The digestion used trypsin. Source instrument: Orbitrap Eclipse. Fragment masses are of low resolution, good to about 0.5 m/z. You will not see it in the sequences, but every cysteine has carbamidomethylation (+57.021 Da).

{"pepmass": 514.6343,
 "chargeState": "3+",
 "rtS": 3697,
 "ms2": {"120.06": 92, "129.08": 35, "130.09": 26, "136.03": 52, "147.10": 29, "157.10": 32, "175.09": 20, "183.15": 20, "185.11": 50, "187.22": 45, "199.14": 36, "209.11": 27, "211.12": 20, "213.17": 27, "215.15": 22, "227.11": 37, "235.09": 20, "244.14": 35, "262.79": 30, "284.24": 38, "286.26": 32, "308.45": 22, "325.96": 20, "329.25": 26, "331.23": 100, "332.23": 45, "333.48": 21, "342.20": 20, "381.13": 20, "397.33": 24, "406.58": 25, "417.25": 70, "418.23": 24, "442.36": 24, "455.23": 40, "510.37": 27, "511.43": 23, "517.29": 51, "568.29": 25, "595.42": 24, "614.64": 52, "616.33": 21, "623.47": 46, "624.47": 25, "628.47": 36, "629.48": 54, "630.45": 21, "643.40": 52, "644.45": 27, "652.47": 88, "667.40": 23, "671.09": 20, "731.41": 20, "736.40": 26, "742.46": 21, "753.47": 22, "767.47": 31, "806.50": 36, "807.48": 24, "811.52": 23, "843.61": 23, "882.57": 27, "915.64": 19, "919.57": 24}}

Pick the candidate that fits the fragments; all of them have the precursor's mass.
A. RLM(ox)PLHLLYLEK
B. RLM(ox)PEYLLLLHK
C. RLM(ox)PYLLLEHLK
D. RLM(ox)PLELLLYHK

Option B. The matched b and y ions number 6 for A, 14 for B, 6 for C and 7 for D.

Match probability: 99%
Peak annotations: 129.08 -> a1 or y1-H2O | 136.03 -> Imm-Y | 147.10 -> y1 | 209.11 -> b3^2 | 284.24 -> y2 | 397.33 -> y3 | 417.25 -> b3 | 418.23 -> b3 isotope | 510.37 -> y4 | 623.47 -> y5 | 643.40 -> b5 | 644.45 -> b5 isotope | 806.50 -> b6 | 882.57 -> y7-NH3 | 919.57 -> b7